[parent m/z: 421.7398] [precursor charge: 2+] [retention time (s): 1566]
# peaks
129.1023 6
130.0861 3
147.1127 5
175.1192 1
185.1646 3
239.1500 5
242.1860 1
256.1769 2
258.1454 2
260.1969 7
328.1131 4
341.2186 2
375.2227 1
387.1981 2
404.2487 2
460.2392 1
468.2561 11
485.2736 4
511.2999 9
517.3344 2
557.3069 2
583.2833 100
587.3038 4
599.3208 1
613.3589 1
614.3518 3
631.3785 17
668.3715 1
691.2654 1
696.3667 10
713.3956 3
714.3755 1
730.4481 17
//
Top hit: VRPDDLK
Conf.: 85%
Competing matches: something unlisted (15%)
Modifications: none
Monoisotopic mass: 841.4658 Da
Mass error: -0.9 ppm
Share of listed intensity explained: 68%
Bonds covered: 4 of 6
Order taken from the database: V1-R2, P3-D4
Explained peaks:
147.1127: y1
260.1969: y2
375.2227: y3
587.3038: y5
256.1769: b2
468.2561: b4
583.2833: b5
696.3667: b6
129.1023: y1-H2O
130.0861: y1-NH3
242.1860: y2-H2O
239.1500: b2-NH3
668.3715: a6
328.1131: internal-PDD

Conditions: Source species: Homo sapiens. Sample conditions: material: synovial tissue biopsy; clinical group: rheumatoid arthritis, lymphoid pathotype; treatment: none (treatment-naive); extract: total proteome. The digest was prepared with trypsin. The instrument in this experiment was Q Exactive.